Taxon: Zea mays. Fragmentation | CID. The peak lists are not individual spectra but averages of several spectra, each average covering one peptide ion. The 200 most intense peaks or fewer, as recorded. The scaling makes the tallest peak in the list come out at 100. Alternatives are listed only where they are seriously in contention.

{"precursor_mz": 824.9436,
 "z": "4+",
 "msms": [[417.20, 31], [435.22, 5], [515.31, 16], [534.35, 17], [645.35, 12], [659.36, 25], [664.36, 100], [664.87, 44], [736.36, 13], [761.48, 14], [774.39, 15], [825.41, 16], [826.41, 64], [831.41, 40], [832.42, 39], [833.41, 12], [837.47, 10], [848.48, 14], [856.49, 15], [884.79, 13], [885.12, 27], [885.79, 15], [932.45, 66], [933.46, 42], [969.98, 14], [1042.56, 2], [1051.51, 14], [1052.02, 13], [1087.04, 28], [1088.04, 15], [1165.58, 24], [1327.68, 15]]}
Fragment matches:
515.31	y5
659.36	y7 +GS
774.39	y8 +D
831.41	y9 +G
932.45	y10 +T
969.98	y20++
1051.51	y21++ +Y
1087.04	y22++ +A
884.79	y27+++
435.22	b4
645.35	b6 +PL
417.20	b4-H2O
837.47	b8-H2O
534.35	internal PLPLL
832.42	y9 isotope
833.41	y9 2nd isotope
885.12	y27+++ isotope
933.46	y10 isotope
1052.02	y21++ isotope
Plausible peptides: {"SVTFPLPLLGVAYQQLVHGSSAVTGDGSASPLK": 0.90}
Modifications: none | Theoretical neutral mass: 3295.7452 Da | Bonds covered: 10 of 32